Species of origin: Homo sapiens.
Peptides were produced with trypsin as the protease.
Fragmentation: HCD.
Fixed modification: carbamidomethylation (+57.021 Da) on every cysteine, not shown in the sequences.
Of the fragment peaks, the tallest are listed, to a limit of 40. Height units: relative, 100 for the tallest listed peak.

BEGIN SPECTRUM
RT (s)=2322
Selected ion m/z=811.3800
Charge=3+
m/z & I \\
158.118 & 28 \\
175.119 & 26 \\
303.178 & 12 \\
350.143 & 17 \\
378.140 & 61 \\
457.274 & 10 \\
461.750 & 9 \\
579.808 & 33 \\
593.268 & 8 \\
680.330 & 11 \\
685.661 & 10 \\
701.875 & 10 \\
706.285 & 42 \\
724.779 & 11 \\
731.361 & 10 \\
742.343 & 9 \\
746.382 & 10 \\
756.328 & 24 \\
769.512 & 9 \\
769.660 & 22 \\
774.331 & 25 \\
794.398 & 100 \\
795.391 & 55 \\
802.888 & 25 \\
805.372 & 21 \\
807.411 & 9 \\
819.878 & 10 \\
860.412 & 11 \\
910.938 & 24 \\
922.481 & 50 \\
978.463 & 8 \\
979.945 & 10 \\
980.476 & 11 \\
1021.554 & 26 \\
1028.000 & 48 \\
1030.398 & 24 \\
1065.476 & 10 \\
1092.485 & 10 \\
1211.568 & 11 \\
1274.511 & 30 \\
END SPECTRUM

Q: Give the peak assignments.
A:
- 794.398: y(6)
- 378.140: b(3)
- 922.481: y(7)
- 1028.000: y(17)^2
- 706.285: b(12)^2
- 579.808: y(9)^2
- 1274.511: b(11)
- 175.119: y(1)
- 1021.554: y(8)
- 802.888: y(13)^2
- 1030.398: b(9)
- 910.938: y(15)^2
- 805.372: p-H2O^3
- 350.143: a(3)
- 303.178: y(2)
- 860.412: y(14)^2
- 819.878: b(14)^2
- 1065.476: b(18)^2
- 685.661: y(17)^3
- 701.875: y(11)^2
- 461.750: y(7)^2

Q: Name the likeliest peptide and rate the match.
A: [Gln->pyro-Glu]-QEHPHTDSDLMHVKPQHEQR (confidence 99%)